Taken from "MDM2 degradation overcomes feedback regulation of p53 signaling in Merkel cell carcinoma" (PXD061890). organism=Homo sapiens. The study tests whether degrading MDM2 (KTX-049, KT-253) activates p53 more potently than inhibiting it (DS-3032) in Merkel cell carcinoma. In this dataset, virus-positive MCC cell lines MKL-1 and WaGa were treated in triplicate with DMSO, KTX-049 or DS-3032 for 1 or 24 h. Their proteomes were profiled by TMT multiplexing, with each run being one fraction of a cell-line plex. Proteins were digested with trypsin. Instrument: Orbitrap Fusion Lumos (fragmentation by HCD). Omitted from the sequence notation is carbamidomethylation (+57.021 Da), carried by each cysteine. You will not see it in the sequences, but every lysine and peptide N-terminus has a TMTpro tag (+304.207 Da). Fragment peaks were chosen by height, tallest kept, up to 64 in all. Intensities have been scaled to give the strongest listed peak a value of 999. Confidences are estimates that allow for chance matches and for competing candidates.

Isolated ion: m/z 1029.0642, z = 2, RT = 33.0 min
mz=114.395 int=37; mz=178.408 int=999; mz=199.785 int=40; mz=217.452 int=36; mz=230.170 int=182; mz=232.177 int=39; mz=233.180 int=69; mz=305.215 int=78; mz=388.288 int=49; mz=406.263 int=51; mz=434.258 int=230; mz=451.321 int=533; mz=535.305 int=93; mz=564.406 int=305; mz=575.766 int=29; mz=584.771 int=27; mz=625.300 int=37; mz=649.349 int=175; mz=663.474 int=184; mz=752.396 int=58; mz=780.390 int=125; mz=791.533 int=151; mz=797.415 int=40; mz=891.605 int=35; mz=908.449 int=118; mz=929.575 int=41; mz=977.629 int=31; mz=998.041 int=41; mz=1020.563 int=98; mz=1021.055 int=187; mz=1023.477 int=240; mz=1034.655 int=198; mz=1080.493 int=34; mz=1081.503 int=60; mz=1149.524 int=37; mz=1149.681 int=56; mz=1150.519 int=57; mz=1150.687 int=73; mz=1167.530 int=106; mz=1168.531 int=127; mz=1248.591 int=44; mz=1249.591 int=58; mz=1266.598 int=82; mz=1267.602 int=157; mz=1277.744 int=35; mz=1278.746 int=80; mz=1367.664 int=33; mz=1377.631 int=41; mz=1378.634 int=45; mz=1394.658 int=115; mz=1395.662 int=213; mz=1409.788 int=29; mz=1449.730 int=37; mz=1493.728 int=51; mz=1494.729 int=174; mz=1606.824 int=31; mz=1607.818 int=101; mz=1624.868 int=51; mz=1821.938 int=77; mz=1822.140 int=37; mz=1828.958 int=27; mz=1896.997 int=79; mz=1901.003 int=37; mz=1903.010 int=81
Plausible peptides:
1) ETNMQDGSVQVIK, 0.99
Formula: C75[13C]14H151N19[15N]4O29S | Calculated mass: 2056.1120 Da | Error: +0.9 ppm | Matched intensity: 51% | Bond coverage: 12 of 12 | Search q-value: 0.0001 | Taxon: Homo sapiens | Neutral mass: 2056.114 Da | Stretches of unproven order: none
Assignments: 451.321 y1, 564.406 y2, 1023.477 b6, 434.258 b1, 1034.655 y7, 663.474 y3, 649.349 b3, 791.533 y4, 1168.531 b8 isotope, 780.390 b4, 908.449 b5, 1394.658 b10, 1167.530 b8, 535.305 b2, 1266.598 b9, 305.215 tag ion, 1150.687 y8 isotope, 1249.591 b9-H2O isotope, 752.396 a4, 1149.681 y8, 406.263 a1, 1493.728 b11, 1378.634 b10-NH3 isotope, 1248.591 b9-H2O, 1377.631 b10-NH3, 1149.524 b8-H2O, 1277.744 y9, 1080.493 b7, 977.629 y6, 1606.824 b12